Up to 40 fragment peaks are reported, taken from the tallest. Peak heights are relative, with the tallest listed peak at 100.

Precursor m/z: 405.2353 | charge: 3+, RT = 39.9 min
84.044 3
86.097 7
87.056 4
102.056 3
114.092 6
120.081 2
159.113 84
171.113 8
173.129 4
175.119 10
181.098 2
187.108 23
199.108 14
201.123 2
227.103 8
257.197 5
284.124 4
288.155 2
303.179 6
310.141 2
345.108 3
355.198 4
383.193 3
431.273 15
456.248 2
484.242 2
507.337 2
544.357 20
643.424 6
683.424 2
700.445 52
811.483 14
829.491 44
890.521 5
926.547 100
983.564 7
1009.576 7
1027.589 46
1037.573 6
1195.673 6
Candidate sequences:
- SVTPEGVIKQR [99%]
Elemental formula: C52H92N16O17; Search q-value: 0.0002; Residues whose order the peaks leave open: S1-V2
Explained peaks:
84.04  Imm-E-H2O
86.10  Imm-L/I
102.06  Imm-E
159.11  a2
171.11  internal-TP-CO
173.13  internal-VT-CO
175.12  y1
181.10  internal-TP-H2O
187.11  b2
199.11  internal-TP
201.12  internal-VT
227.10  internal-PE
284.12  internal-PEG
288.16  b3
303.18  y2
383.19  internal-PEGV
431.27  y3
544.36  y4
643.42  y5
683.42  y6-NH3
700.45  y6
811.48  y7-H2O
829.49  y7
926.55  y8
1009.58  y9-H2O
1027.59  y9

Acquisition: In terms of species, the sample is from Homo sapiens. Sample conditions: extract: MHC class I immunoprecipitated peptides. No protease was used to prepare these peptides. Note that the instrument was orbitrap.